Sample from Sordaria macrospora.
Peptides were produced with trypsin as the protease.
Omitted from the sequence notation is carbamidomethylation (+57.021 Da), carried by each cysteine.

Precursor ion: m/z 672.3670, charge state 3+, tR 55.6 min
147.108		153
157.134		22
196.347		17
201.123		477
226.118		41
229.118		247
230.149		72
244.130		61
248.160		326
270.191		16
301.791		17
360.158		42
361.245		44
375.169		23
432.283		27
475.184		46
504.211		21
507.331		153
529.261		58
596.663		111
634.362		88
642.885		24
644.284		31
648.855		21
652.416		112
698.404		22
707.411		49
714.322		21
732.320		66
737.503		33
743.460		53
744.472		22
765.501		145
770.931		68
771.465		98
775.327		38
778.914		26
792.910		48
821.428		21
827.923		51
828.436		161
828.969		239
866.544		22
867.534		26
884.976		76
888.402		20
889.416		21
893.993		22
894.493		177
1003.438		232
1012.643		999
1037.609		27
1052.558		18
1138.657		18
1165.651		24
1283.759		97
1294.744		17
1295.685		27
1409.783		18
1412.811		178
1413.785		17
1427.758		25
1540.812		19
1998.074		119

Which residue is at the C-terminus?
K, lysine.

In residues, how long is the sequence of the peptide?
18 residues long.

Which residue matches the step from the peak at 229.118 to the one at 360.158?
Peak-to-peak difference 131.040; matches methionine (M), residue mass 131.040.

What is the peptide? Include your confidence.
DLMDKEGVDLRPTIAITK
Match confidence: 0.99

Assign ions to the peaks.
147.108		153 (?)
157.134		22 (?)
196.347		17 (?)
201.123		477 (a2)
226.118		41 (?)
229.118		247 (b2)
230.149		72 (y2-H2O)
244.130		61 (internal DK)
248.160		326 (y2)
270.191		16 (internal LR)
301.791		17 (?)
360.158		42 (b3)
361.245		44 (y3)
375.169		23 (internal MDK)
432.283		27 (y4)
475.184		46 (b4)
504.211		21 (internal MDKE)
507.331		153 (?)
529.261		58 (?)
596.663		111 (?)
634.362		88 (?)
642.885		24 (?)
644.284		31 (?)
648.855		21 (?)
652.416		112 (?)
698.404		22 (y13-NH3++)
707.411		49 (?)
714.322		21 (b6-H2O)
732.320		66 (b6)
737.503		33 (?)
743.460		53 (y7)
744.472		22 (?)
765.501		145 (?)
770.931		68 (?)
771.465		98 (?)
775.327		38 (?)
778.914		26 (?)
792.910		48 (?)
821.428		21 (?)
827.923		51 (b15++)
828.436		161 (?)
828.969		239 (?)
866.544		22 (?)
867.534		26 (?)
884.976		76 (y16-H2O++)
888.402		20 (b8)
889.416		21 (?)
893.993		22 (y16++)
894.493		177 (?)
1003.438		232 (b9)
1012.643		999 (y9)
1037.609		27 (?)
1052.558		18 (?)
1138.657		18 (?)
1165.651		24 (?)
1283.759		97 (y12)
1294.744		17 (?)
1295.685		27 (?)
1409.783		18 (?)
1412.811		178 (y13)
1413.785		17 (?)
1427.758		25 (?)
1540.812		19 (?)
1998.074		119 (?)

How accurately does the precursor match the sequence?
Error in ppm: +1.1 (calculated m/z 672.3662).

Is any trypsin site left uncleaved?
1 missed, following K5.

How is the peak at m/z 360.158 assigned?
The ion b3 gives the peak at m/z 360.158; it corresponds to the first 3 residues (DLM), charge 1+.